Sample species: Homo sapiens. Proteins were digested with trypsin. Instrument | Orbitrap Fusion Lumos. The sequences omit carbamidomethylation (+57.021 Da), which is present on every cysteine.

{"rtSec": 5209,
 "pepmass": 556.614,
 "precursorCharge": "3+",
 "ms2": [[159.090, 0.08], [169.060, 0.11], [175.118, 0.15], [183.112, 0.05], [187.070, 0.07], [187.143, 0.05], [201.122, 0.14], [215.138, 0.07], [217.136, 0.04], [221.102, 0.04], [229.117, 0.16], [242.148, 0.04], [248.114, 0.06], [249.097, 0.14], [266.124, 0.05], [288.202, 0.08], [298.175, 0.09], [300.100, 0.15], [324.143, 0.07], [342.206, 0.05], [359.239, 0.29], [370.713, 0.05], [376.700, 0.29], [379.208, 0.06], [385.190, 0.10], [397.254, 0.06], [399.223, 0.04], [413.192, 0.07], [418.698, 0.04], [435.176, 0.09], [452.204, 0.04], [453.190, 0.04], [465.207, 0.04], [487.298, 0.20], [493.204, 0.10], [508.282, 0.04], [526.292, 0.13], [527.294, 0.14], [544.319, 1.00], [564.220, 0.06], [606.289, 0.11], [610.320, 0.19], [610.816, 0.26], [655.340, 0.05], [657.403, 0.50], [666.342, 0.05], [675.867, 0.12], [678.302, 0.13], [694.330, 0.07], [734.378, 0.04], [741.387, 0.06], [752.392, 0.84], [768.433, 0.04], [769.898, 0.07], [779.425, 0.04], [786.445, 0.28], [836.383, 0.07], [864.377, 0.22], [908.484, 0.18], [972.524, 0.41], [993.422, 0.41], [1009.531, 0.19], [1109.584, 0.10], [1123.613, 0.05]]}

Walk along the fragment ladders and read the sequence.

Charge 3+ and m/z 556.614 put the neutral mass of the precursor at 1666.820 Da.

We read the y series from the C-terminus, starting from water plus a proton (19.018):
y1 175.118: +156.100 = R
y2 288.202: +113.084 = L/I
y3 359.239: +71.037 = A
y4 487.298: +128.059 = Q
y5 544.319: +57.021 = G
y6 657.403: +113.084 = L/I
y7 786.445: +129.042 = E
y8 972.524: +186.079 = W
y9 1109.584: +137.060 = H
Step from the last y ion to MH+: 558.24 = a gap that this step does not resolve

What the steps support is <558.24>HWELGQALR; they leave the rest open. I and L are not distinguished.

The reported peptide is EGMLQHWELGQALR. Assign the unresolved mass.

The gap of 558.24 is EGMLQ, calculated 558.247.
Calculated mass 1666.825 Da; observed 1666.820 Da.

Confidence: 99%
Matched peaks: immonium W = 159.090; b2-18 = 169.060; y1 = 175.118; b2 = 187.070; internal LQ = 242.148; internal QH = 266.124; y2 = 288.202; b3-18 = 300.100; internal HW = 324.143; y3 = 359.239; internal LQH = 379.208; internal HWE-18 = 435.176; internal QHW = 452.204; internal HWE = 453.190; y4 = 487.298; y5-17 = 527.294; y5 = 544.319; y10-18^2+ = 610.320; y10-17^2+ = 610.816; y6 = 657.403; y11^2+ = 675.867; b6-18 = 678.302; y12^2+ = 741.387; y7-18 = 768.433; y13^2+ = 769.898; y7 = 786.445; b7-18 = 864.377; y8 = 972.524; b8-18 = 993.422; y9 = 1109.584